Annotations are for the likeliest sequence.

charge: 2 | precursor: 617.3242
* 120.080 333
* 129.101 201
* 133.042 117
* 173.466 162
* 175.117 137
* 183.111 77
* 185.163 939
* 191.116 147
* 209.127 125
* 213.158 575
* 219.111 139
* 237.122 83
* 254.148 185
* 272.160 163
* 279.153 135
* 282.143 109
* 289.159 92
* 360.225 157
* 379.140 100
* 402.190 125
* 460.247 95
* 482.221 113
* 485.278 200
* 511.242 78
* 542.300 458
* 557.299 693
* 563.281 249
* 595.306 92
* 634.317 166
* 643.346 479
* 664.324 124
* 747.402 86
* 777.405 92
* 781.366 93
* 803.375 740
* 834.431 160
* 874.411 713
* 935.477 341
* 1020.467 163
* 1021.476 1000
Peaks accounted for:
* 1021.476 = y9
* 185.163 = a2
* 803.375 = y7
* 874.411 = y8
* 213.158 = b2
* 643.346 = y6
* 542.300 = y5
* 120.080 = imm. F
* 485.278 = y4
* 254.148 = int(GPV)
* 360.225 = b3
* 191.116 = int(FA-CO)
* 219.111 = int(FA)
* 175.117 = y1
* 402.190 = y7(2+)
* 133.042 = imm. C(cam)
* 379.140 = int(FAC[Carbamidomethyl])
* 289.159 = y2
* 511.242 = y9(2+)
Putative IDs:
#1 LVFAC[Carbamidomethyl]TGPVNR (very strong, 99%)
Mods: carbamidomethylation on C5; Molecular formula: C54H88N16O15S; Monoisotopic mass: 1232.6336 Da; Precursor mass error: +0.2 ppm; Intensity explained: 66%; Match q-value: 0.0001; Neutral mass: 1232.634 Da; Residues the ladder does not order: L1-V2, P8-V9

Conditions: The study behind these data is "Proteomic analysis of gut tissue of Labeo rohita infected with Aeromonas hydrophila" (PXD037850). organism=Labeo rohita. Sample details: material: intestine tissue; treatment: vehicle (PBS injection); time: 48 hours post infection. For digestion, trypsin was used. Measured on Orbitrap Fusion (HCD).